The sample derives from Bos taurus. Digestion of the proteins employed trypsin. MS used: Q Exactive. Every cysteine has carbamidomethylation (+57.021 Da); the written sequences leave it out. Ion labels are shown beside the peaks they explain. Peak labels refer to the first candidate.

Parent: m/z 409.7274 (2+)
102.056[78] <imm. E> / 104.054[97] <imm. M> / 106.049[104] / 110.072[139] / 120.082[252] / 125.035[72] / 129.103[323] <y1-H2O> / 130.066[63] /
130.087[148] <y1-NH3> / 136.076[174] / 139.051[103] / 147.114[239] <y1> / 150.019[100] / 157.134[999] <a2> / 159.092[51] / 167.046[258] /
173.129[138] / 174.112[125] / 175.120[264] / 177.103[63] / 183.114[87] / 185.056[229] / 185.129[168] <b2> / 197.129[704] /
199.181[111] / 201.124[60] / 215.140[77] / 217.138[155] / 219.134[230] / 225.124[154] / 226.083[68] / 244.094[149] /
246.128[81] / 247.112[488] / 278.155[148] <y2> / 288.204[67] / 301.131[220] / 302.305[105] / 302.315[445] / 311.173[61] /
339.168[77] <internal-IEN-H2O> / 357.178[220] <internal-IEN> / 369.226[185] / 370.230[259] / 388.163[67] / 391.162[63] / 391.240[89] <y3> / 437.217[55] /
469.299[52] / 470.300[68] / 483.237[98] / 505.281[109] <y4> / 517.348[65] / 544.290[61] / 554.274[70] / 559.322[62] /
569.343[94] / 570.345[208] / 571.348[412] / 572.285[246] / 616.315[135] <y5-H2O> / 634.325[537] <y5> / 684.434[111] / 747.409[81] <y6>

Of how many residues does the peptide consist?
Number of residues: 7.

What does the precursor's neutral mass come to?
Neutral mass = 2 × (m/z − 1.00728) = 817.440 Da.

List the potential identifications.
AIENLMK (prob. 99%)

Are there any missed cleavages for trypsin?
There are none.

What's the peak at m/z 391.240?
The annotation at m/z 391.240 is y3, which stands for the last 3 residues (LMK), charge 1+.

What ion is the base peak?
Assignment for m/z 157.134: a2, i.e. the first 2 residues (AI), charge 1+, minus CO.

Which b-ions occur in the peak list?
b2.